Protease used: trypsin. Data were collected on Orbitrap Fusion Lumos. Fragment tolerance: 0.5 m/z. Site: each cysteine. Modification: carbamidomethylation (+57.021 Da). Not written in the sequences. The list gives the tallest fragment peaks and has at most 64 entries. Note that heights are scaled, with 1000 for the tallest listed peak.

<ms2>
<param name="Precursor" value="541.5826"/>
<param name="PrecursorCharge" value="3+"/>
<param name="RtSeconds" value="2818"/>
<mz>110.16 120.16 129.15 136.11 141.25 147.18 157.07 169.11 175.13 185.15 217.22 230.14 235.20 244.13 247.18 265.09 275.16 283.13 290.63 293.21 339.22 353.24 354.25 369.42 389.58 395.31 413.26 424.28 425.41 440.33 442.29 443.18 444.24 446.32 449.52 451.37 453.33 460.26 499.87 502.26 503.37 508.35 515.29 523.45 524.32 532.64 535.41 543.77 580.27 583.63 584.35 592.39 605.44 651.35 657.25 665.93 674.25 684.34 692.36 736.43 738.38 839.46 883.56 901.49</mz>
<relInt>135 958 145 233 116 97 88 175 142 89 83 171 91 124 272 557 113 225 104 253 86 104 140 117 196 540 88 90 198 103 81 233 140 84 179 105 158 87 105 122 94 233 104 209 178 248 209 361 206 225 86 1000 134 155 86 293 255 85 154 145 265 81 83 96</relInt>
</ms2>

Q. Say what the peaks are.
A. 230.14: y2 +PN; 580.27: y5 +HGR; 651.35: y6 +A; 738.38: y7 +S; 901.49: y8 +Y; 451.37: y8++; 508.35: y9++ +N; 543.77: y10++ +A; 592.39: y11++ +P; 395.31: y11+++; 665.93: y12++ +F; 293.21: b2 +EY; 275.16: b2-H2O; 265.09: a2; 443.18: y4 or b7++; 110.16: Imm-H; 120.16: Imm-F; 136.11: Imm-Y

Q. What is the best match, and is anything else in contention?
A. EYFPANYSAHGRPN - 99%

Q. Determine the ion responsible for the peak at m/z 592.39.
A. m/z 592.39 is identified as y11++, representing the last 11 residues (PANYSAHGRPN), charge 2+.

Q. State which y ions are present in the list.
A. y2, y5, y6, y7, y8, y9, y10, y11 and y12.